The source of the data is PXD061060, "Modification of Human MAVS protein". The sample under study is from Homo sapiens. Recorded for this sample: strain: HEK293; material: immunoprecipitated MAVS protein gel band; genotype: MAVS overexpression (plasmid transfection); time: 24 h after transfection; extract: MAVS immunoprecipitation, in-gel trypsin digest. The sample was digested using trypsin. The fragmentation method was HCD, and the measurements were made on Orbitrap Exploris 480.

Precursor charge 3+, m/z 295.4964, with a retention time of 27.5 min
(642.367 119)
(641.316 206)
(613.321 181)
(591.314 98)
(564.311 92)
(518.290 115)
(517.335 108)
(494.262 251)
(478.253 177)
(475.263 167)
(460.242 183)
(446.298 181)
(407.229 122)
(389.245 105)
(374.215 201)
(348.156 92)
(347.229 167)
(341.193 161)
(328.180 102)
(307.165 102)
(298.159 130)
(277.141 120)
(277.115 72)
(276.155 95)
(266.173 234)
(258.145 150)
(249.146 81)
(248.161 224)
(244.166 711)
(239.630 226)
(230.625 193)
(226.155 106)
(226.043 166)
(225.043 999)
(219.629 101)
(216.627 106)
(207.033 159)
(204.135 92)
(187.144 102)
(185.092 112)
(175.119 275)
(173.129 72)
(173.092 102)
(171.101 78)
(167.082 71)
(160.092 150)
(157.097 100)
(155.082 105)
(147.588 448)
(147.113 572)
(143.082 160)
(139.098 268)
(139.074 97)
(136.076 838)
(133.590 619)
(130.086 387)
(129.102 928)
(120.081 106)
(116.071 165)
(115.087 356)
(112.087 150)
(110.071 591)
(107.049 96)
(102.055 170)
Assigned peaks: 147.113 -> y1; 244.166 -> y2; 407.229 -> y3; 494.262 -> y4; 591.314 -> y5; 147.588 -> b2++; 478.253 -> b4; 239.630 -> b4++; 641.316 -> b5; 129.102 -> y1-H2O; 130.086 -> y1-NH3; 226.155 -> y2-H2O; 276.155 -> b2-H2O; 277.141 -> b2-NH3; 139.074 -> b2-NH3++; 460.242 -> b4-H2O; 230.625 -> b4-H2O++; 266.173 -> a2; 613.321 -> a5; 348.156 -> int(PSY); 110.071 -> immonium H; 112.087 -> immonium R-NH3; 136.076 -> immonium Y
Suggested sequence: RHPSYPK (confidence 99%)
Precursor mass error: +1.1 ppm; Explained intensity: 50%; Backbone bonds with an ion: 5 of 6; Protein: Fanconi anemia group D2 protein (FANCD2, Q9BXW9); Position in protein: 85-91; Protein's organism: Homo sapiens; Neutral mass: 883.467 Da; Stretches of unproven order: R1-H2